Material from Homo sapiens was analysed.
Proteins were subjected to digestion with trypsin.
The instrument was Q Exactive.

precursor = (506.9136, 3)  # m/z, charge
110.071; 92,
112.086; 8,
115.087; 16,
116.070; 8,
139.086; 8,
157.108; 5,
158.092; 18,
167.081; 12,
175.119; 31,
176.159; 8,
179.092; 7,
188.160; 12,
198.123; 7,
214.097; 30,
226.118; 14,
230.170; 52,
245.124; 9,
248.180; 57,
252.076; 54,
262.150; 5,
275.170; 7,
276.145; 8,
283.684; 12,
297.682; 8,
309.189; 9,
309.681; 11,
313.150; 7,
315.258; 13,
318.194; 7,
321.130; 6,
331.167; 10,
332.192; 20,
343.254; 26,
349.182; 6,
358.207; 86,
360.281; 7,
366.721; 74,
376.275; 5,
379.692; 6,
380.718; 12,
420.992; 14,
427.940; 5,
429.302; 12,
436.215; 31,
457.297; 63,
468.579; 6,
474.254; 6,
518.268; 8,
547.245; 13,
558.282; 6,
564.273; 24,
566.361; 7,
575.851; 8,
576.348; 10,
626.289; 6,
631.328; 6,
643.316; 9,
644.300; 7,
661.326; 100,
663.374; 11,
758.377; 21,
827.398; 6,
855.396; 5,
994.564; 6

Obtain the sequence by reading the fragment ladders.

The neutral mass is 1517.719 Da for the 3+ precursor at m/z 506.9136.

In the y series, reading runs from the C-terminus and begins at water plus a proton (19.018):
y1 175.119: +156.101 = R
y2 262.150: +87.031 = S
y3 349.182: +87.032 = S
y4 436.215: +87.033 = S
y5 564.273: +128.058 = Q
y6 661.326: +97.053 = P
y7 758.377: +97.051 = P
Difference between MH+ and the last y ion: 760.35 = an unresolved gap

b series, read from the N-terminus, starting from a proton (1.007):
b1 343.254: +342.247 = L/I with the terminal +229.16
b2 457.297: +114.043 = N

The complement of y 758.377 lies 304.06 from b 457.297: an unresolved gap

What the steps support is [TMT6plex]-LN{304.06}PPQSSSR; they leave the rest open. Any L could be I.

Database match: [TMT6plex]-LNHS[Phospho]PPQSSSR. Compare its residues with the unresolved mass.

304.06 Da is HS[Phospho], whose residues add up to 304.057.
The peptide's calculated mass is 1517.719 Da.

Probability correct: 99%
Fragment annotation: 110.071: imm(H), 112.086: imm(R-NH3), 157.108: y1-H2O+, 158.092: y1-NH3+, 175.119: y1+, 198.123: internal PQ-CO, 226.118: internal PQ, 230.170: tag ion, 245.124: y2-NH3+, 262.150: y2+, 297.682: b3++, 313.150: internal PQS, 315.258: a1+, 331.167: y6++, 332.192: b4-H3PO4++, 343.254: b1+, 349.182: y3+, 379.692: y7++, 380.718: b5-H3PO4++, 429.302: a2+, 436.215: y4+, 457.297: b2+, 474.254: prec-H3PO4+++, 547.245: y5-NH3+, 564.273: y5+, 566.361: a3+, 576.348: b3-H2O+, 643.316: y6-H2O+, 644.300: y6-NH3+, 661.326: y6+, 663.374: b4-H3PO4+, 758.377: y7+, 827.398: y8-H3PO4+